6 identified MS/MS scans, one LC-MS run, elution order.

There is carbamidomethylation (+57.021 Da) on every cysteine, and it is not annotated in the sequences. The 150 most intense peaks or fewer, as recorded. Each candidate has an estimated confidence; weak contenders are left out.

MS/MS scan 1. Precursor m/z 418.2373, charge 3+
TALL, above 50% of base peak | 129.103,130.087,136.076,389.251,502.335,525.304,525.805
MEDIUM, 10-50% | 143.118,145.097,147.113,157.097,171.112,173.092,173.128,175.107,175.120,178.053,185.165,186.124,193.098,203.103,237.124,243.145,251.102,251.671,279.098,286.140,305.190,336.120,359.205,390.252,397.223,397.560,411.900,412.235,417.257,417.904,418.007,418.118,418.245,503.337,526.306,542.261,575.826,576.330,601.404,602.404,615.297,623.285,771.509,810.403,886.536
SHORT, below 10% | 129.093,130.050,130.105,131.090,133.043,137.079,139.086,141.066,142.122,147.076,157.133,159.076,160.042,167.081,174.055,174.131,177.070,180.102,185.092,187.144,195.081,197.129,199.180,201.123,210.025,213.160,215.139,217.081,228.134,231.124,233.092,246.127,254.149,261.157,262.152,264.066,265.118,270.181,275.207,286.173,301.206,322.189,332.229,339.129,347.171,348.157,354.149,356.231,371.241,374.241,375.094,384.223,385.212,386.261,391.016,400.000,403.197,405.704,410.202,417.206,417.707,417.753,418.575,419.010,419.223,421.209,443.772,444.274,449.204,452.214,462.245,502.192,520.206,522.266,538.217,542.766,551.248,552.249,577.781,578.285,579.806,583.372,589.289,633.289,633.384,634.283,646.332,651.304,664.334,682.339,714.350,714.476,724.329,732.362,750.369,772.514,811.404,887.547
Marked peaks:
mz,ion
147.11,y1
275.21,y2
332.23,y3
389.25,y4
502.34,y5
251.67,y5++
601.40,y6
301.21,y6++
771.51,y8
386.26,y8++
886.54,y9
443.77,y9++
525.30,y10++
575.83,y11++
384.22,y11+++
203.10,b2
538.22,b5
651.30,b6
750.37,b7
129.10,y1-H2O
130.09,y1-NH3
371.24,y4-H2O
185.09,b2-H2O
348.16,b3-H2O
520.21,b5-H2O
633.29,b6-H2O
732.36,b7-H2O
175.11,a2
411.90,precursor-H2O+++
417.90,precursor+++
143.12,internal GI-CO
171.11,internal GI
185.17,internal IV-CO
186.12,internal GK
213.16,internal IV
228.13,internal IGG
237.12,internal TY-CO
243.15,internal GGK
251.10,internal YD-CO
265.12,internal TY
270.18,internal GIV
279.10,internal YD
286.14,internal DGI
336.12,internal YDG
356.23,internal IGGK
449.20,internal YDGI
136.08,imm Y
130.11,y1-H2O 13C
131.09,y1-NH3 13C
137.08,imm Y 13C
390.25,y4 13C
412.24,precursor-H2O+++ 13C
444.27,y9++ 13C
503.34,y5 13C
525.81,y10++ 13C
526.31,y10++ 13C2
576.33,y11++ 13C
602.40,y6 13C
772.51,y8 13C
887.55,y9 13C
Interpretation: TTYDGIVIGGKK as its M+1 isotope
Reliability: 99%
PTMs: none
Chemical formula: C56H94N14O18
Measured neutral mass: 1251.690 Da (M+1 peak)

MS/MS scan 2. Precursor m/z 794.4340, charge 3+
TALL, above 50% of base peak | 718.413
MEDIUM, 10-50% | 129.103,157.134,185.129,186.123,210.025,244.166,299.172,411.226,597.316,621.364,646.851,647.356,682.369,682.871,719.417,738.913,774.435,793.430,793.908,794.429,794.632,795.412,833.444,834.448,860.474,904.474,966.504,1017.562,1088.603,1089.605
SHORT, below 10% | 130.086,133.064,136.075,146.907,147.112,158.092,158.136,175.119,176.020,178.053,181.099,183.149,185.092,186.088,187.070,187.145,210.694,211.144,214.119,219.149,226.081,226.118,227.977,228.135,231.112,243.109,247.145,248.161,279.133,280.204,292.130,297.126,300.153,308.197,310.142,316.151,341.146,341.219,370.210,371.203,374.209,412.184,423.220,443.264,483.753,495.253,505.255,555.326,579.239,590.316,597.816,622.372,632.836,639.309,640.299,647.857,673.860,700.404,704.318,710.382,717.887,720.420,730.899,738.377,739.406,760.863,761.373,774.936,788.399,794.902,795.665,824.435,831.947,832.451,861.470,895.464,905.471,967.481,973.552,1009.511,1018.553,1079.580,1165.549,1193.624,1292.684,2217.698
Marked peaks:
mz,ion
147.11,y1
248.16,y2
411.23,y3
621.36,y5
718.41,y6
833.44,y7
904.47,y8
1017.56,y9
1088.60,y10
185.13,b2
299.17,b3
370.21,b4
555.33,b6
895.46,b9
966.50,b10
483.75,b10++
1079.58,b11
1193.62,b12
597.32,b12++
1292.68,b13
646.85,b13++
682.37,b14++
738.91,b15++
774.44,b16++
831.95,b17++
129.10,y1-H2O
130.09,y1-NH3
700.40,y6-H2O
673.86,b14-NH3++
157.13,a2
158.09,internal NA-CO
183.15,internal PI-CO
186.09,internal NA
186.12,internal GK
187.07,internal DA
211.14,internal PI
214.12,internal NV
226.12,internal PQ
228.14,internal LN
243.11,internal NAG
300.15,internal DAL
308.20,internal PPI
310.14,internal DPP
341.15,internal PQD
371.20,internal NAGK
374.21,internal PIY
412.18,internal PQDA
639.31,internal PQDALN
136.08,imm Y
158.14,a2 13C
597.82,b12++ 13C
622.37,y5 13C
647.36,b13++ 13C
647.86,b13++ 13C2
682.87,b14++ 13C
719.42,y6 13C
720.42,y6 13C2
774.94,b16++ 13C
832.45,b17++ 13C
834.45,y7 13C
905.47,y8 13C
1089.61,y10 13C
Interpretation: ALNAGKPQDALNVALADPPIYTK as its M+1 isotope
Reliability: 99%
PTMs: none
Chemical formula: C107H174N28O33
Measured neutral mass: 2380.280 Da (M+1 peak)

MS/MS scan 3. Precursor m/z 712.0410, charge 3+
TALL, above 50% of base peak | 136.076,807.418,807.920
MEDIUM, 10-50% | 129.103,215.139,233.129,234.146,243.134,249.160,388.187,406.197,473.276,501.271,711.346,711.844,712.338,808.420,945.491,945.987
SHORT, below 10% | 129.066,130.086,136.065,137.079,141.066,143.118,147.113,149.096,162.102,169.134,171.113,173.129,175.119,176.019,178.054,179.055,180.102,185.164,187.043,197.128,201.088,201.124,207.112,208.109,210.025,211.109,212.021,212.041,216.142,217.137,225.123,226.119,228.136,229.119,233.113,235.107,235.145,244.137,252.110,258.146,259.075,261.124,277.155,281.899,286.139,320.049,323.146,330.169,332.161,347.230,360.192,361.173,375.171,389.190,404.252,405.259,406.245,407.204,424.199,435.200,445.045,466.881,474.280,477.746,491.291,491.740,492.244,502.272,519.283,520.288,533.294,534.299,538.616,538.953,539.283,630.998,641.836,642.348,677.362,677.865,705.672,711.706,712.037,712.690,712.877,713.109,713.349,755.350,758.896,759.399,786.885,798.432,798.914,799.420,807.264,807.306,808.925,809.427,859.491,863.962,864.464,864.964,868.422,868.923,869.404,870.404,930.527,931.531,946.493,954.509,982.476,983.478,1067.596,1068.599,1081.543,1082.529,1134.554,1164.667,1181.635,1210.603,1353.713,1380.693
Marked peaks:
mz,ion
147.11,y1
234.15,y2
347.23,y3
404.25,y4
533.29,y5
859.49,y8
930.53,y9
1067.60,y10
1181.64,y11
641.84,y12++
1353.71,y13
677.36,y13++
758.90,y14++
807.42,y15++
863.96,y16++
945.49,y17++
243.13,b2
406.20,b3
519.28,b4
129.10,y1-H2O
130.09,y1-NH3
258.15,y5-H2O++
798.91,y15-NH3++
225.12,b2-H2O
388.19,b3-H2O
501.27,b4-H2O
215.14,a2
491.29,a4
143.12,internal GL-CO
171.11,internal GL
173.13,internal LS-CO
201.12,internal LS
207.11,internal YA-CO
211.11,internal VE-H2O
228.14,internal NL
229.12,internal VE
233.13,internal PY-CO
235.11,internal YA
249.16,internal LY-CO
252.11,internal NH
261.12,internal PY
277.16,internal LY
286.14,internal VEG
323.15,internal NHA
332.16,internal PYA
136.08,imm Y
137.08,imm Y 13C
216.14,a2 13C
244.14,b2 13C
389.19,b3-H2O 13C
405.26,y4 13C
407.20,b3 13C
502.27,b4-H2O 13C
520.29,b4 13C
534.30,y5 13C
677.87,y13++ 13C
759.40,y14++ 13C
799.42,y15-NH3++ 13C
807.92,y15++ 13C
808.42,y15++ 13C2
808.93,y15++ 13C3
864.46,y16++ 13C
864.96,y16++ 13C2
931.53,y9 13C
945.99,y17++ 13C
946.49,y17++ 13C2
1068.60,y10 13C
Interpretation: ELYIPYATNHANLVEGLSK as its M+2 isotope
Reliability: 99%
PTMs: none
Chemical formula: C97H150N24O30
Measured neutral mass: 2133.101 Da (M+2 peak)

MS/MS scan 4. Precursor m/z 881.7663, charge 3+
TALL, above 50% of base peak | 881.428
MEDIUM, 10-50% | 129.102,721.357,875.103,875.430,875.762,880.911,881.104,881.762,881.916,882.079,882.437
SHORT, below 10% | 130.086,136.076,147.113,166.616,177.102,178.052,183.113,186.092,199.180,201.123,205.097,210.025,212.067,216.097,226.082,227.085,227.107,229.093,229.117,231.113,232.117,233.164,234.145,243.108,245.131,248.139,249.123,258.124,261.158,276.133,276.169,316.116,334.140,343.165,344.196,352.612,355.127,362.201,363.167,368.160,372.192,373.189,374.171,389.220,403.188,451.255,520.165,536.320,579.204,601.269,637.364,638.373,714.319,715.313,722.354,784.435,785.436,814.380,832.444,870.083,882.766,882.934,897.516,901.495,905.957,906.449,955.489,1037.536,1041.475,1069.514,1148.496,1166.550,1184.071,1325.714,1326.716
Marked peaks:
mz,ion
147.11,y1
536.32,y4
637.36,y5
784.44,y6
897.52,y7
1325.71,y11
905.96,y15++
955.49,y16++
1069.51,y18++
276.13,b2
389.22,b3
129.10,y1-H2O
130.09,y1-NH3
258.12,b2-H2O
372.19,b3-NH3
601.27,b5-NH3
714.32,b6-H2O
715.31,b6-NH3
814.38,b7-NH3
1041.48,b9-H2O
248.14,a2
875.10,precursor-H2O+++
881.10,precursor+++
201.12,internal LD-CO
216.10,internal TN
229.09,internal NN
229.12,internal LD
231.11,internal FT-H2O
233.16,internal FL-CO
243.11,internal NQ
249.12,internal FT
261.16,internal FL
276.17,internal FK
316.12,internal EAD
363.17,internal FTN
232.12,internal FT-H2O 13C
638.37,y5 13C
785.44,y6 13C
875.43,precursor-H2O+++ 13C
875.76,precursor-H2O+++ 13C2
1326.72,y11 13C
Interpretation: QFLDNNVNNQEEADLIFTNFKK as its M+2 isotope
Reliability: 95%
PTMs: none
Chemical formula: C117H177N31O39
Measured neutral mass: 2642.277 Da (M+2 peak)

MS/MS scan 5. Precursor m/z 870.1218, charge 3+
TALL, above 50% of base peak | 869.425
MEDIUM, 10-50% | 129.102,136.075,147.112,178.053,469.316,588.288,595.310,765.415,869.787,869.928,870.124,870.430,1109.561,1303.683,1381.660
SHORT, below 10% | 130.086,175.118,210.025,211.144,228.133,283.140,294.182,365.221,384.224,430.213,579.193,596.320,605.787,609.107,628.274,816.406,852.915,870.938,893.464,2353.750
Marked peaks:
mz,ion
147.11,y1
294.18,y2
365.22,y3
595.31,y5
765.42,y7
893.46,y8
1109.56,y10
1381.66,y14
469.32,b5
129.10,y1-H2O
130.09,y1-NH3
1303.68,precursor++
228.13,internal GGI
283.14,internal PAN
430.21,internal PANF
Interpretation: LKGGIPANFLDVGGSASEQAVTEAFK as its M+2 isotope
Reliability: 90%
PTMs: none
Chemical formula: C116H184N30O38
Measured neutral mass: 2607.344 Da (M+2 peak)

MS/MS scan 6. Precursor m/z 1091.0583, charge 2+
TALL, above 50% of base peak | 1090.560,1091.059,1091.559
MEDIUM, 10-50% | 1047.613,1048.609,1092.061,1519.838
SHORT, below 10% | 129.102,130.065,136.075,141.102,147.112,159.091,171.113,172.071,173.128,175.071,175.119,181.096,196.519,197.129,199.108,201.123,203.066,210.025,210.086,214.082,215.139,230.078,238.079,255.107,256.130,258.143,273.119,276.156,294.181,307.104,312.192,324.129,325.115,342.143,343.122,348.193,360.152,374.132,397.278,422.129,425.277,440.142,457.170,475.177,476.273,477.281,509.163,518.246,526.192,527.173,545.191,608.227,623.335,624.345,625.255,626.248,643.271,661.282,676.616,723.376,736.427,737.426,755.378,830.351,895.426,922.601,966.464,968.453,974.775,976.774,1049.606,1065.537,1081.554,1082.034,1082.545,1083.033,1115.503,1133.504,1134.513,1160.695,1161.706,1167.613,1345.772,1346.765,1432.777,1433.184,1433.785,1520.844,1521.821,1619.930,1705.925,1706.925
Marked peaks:
mz,ion
147.11,y1
276.16,y2
476.27,y4
623.34,y5
736.43,y6
1047.61,y9
1160.70,y10
1345.77,y12
1519.84,y14
1705.93,y16
203.07,b2
374.13,b4
475.18,b5
661.28,b7
1133.50,b12
129.10,y1-H2O
258.14,y2-H2O
457.17,b5-H2O
545.19,b6-NH3
643.27,b7-H2O
1115.50,b12-H2O
175.07,a2
1081.55,precursor-H2O++
1082.03,precursor-NH3++
1090.56,precursor++
171.11,internal PT-CO
172.07,internal NG
173.13,internal SL-CO
181.10,internal PT-H2O
197.13,internal TI-H2O
199.11,internal PT
201.12,internal SL
215.14,internal TI
230.08,internal DN
255.11,internal NGT-H2O
273.12,internal NGT
294.18,internal IPT-H2O
312.19,internal IPT
348.19,internal LFS
360.15,internal NGTS
425.28,internal IPTI
737.43,y6 13C
1048.61,y9 13C
1049.61,y9 13C2
1082.55,precursor-NH3++ 13C
1091.06,precursor++ 13C
1091.56,precursor++ 13C2
1092.06,precursor++ 13C3
1134.51,b12 13C
1161.71,y10 13C
1346.77,y12 13C
1520.84,y14 13C
1706.93,y16 13C
Interpretation: SDNGTSVSSGQIPTILFSLEK as its M+1 isotope
Reliability: 99%
PTMs: none
Chemical formula: C94H154N24O35
Measured neutral mass: 2180.102 Da (M+1 peak)

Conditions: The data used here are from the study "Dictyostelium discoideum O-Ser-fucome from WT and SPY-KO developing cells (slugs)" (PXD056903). The sample was prepared from Dictyostelium discoideum. O-fucosylated proteins of Dictyostelium discoideum slugs were captured by immunoprecipitation with anti-O-Ser-fucose antibodies. Wild-type AX3 was compared with a spy knockout lacking the O-fucosyltransferase, using three biological replicates with three technical replicates each. Anti-FOS antibody bead immunoprecipitation from CHAPS lysate, elution with methylfucoside in urea, reduction, alkylation, LysC/trypsin digestion, C18 cleanup; nanoLC 75 min gradient, Q Exactive Plus, stepped HCD, top 20. Experimental condition: strain: AX3; genotype: wild type; treatment: immunoprecipitation with anti-O-Ser-fucose antibody; extract: anti-FOS immunoprecipitate. Digestion: trypsin. Instrument = Q Exactive Plus; fragmentation = HCD.